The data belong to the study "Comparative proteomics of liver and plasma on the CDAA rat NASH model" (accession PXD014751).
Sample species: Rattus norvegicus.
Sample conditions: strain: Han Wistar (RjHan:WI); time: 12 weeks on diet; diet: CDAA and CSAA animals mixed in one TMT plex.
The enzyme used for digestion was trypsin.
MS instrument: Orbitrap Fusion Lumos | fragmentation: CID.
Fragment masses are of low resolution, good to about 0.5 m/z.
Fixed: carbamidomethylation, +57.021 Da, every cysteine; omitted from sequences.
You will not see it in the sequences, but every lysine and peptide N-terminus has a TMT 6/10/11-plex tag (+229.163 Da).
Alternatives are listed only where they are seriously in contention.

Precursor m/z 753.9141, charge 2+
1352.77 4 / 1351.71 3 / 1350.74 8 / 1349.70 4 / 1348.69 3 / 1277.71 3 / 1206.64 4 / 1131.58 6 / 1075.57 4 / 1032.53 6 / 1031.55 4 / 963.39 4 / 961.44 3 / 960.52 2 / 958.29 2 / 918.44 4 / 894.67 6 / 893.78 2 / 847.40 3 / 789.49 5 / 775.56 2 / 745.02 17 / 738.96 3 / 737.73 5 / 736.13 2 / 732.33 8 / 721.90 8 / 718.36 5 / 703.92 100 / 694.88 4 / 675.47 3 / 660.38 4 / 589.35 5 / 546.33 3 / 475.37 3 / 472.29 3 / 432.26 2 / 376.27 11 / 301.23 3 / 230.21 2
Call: MEVEENGIK (confident, 99%)
Mods: only the fixed ones; Calculated monoisotopic mass: 1505.8165 Da; Error: -1.9 ppm; Share of listed intensity explained: 25%; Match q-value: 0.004; Source protein: Receptor tyrosine-protein kinase erbB-4 (Erbb4, Q62956); Taxon: Rattus norvegicus; Observed mass: 1505.814 Da; Residues the ladder does not order: M1-V3, G7-I8
Annotation:
1352.77 4 n/a / 1351.71 3 n/a / 1350.74 8 n/a / 1349.70 4 n/a / 1348.69 3 n/a / 1277.71 3 n/a / 1206.64 4 n/a / 1131.58 6 b8+ / 1075.57 4 n/a / 1032.53 6 n/a / 1031.55 4 n/a / 963.39 4 n/a / 961.44 3 b6+ / 960.52 2 n/a / 958.29 2 n/a / 918.44 4 y6+ / 894.67 6 n/a / 893.78 2 n/a / 847.40 3 b5+ / 789.49 5 y5+ / 775.56 2 n/a / 745.02 17 p-H2O++ / 738.96 3 n/a / 737.73 5 n/a / 736.13 2 n/a / 732.33 8 n/a / 721.90 8 n/a / 718.36 5 b4+ / 703.92 100 n/a / 694.88 4 n/a / 675.47 3 n/a / 660.38 4 y4+ / 589.35 5 b3+ / 546.33 3 y3+ / 475.37 3 n/a / 472.29 3 n/a / 432.26 2 n/a / 376.27 11 y1+ / 301.23 3 n/a / 230.21 2 n/a